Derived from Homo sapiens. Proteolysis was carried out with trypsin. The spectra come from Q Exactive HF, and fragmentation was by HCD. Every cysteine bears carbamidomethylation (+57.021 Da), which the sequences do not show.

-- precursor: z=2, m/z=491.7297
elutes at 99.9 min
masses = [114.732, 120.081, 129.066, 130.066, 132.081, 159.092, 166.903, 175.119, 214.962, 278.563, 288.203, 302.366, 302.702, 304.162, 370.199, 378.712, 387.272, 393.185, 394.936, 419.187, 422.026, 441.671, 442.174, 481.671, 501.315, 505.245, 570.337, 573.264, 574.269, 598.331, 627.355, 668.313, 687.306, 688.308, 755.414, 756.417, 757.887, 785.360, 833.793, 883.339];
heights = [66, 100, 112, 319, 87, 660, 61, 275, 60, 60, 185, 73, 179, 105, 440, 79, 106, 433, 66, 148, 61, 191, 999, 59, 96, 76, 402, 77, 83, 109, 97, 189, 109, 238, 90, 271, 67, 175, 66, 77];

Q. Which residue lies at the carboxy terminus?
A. Arginine, symbol R.

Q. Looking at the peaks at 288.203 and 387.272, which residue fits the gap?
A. gap=99.069; residue=valine (V); residue mass=99.068

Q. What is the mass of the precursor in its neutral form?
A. From (m/z − 1.00728) × 2 we get 981.445 Da.

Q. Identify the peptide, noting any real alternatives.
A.
1) GAWS[+79.9663]NVLR 99%

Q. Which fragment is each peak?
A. 129.07: b2 | 159.09: imm. W | 175.12: y1 | 288.20: y2 | 378.71: y6-H3PO4++ | 387.27: y3 | 419.19: y6-NH3++ | 501.32: y4 | 570.34: y5-H3PO4 | 668.31: y5 | 756.42: y6-H3PO4

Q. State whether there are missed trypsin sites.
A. Zero missed sites.